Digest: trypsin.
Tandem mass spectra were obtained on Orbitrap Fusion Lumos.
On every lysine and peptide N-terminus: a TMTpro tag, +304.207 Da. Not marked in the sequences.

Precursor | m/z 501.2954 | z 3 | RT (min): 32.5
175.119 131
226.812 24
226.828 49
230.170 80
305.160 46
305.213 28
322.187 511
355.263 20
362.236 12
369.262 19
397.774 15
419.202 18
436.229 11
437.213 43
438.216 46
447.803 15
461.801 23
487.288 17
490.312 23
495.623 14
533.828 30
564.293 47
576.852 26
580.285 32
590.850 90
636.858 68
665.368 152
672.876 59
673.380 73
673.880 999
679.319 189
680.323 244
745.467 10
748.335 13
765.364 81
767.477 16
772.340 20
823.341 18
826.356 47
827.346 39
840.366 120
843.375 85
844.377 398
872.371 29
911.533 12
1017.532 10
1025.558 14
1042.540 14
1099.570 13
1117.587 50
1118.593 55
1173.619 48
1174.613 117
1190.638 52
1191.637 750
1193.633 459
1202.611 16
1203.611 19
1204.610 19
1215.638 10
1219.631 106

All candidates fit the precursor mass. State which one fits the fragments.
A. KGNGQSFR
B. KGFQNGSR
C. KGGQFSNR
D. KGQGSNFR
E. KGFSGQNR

Option D. Matched b and y ions by option: 6 for A, 4 for B, 5 for C, 11 for D and 4 for E.

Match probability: 99%
Peak assignments: 175.119 = y1+; 305.160 = y2-NH3+; 305.213 = tag ion; 322.187 = y2+; 369.262 = b1++; 397.774 = b2++; 419.202 = y3-NH3+; 436.229 = y3+; 461.801 = b3++; 490.312 = b4++; 495.623 = prec-NH3+++; 533.828 = b5++; 580.285 = y5+; 590.850 = b6++; 748.335 = y7-NH3+; 765.364 = y7+